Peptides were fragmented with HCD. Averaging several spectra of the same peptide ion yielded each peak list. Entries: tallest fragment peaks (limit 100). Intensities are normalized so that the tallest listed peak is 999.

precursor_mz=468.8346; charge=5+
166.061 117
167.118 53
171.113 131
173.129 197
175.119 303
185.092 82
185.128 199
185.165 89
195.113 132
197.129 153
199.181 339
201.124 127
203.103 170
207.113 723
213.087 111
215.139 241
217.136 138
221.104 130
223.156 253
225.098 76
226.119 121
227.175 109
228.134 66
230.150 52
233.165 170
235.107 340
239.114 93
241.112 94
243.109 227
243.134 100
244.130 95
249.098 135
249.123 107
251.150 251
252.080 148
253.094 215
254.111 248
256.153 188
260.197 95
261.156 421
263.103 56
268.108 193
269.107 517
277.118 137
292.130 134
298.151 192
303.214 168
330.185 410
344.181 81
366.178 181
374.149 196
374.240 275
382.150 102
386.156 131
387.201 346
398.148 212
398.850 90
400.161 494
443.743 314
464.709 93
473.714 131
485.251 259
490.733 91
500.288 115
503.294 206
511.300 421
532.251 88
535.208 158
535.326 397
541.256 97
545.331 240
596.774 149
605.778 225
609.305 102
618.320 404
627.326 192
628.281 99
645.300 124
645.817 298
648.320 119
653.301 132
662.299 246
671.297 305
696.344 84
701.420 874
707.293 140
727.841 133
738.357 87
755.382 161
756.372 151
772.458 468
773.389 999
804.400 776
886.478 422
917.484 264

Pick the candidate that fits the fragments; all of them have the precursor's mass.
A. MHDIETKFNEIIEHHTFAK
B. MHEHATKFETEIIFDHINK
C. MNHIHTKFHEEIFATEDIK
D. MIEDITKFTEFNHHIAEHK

The peptide is MHEHATKFETEIIFDHINK (B). b and y ions with a match: 1 for A, 16 for B, 1 for C and 2 for D.

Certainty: very strong
Matched peaks:
mz,ion
261.156,y(2)
374.240,y(3)
511.300,y(4)
256.153,y(4)++
773.389,y(6)
387.201,y(6)++
886.478,y(7)
443.743,y(7)++
500.288,y(8)++
269.107,b(2)
398.148,b(3)
535.208,b(4)
268.108,b(4)++
707.293,b(6)
671.297,b(11)++
727.841,b(12)++
244.130,y(2)-NH3
609.305,y(5)-NH3
755.382,y(6)-H2O
756.372,y(6)-NH3
662.299,b(11)-H2O++
241.112,a(2)
344.181,internal TEI
366.178,internal DHI
400.161,internal FDH
503.294,internal EIIF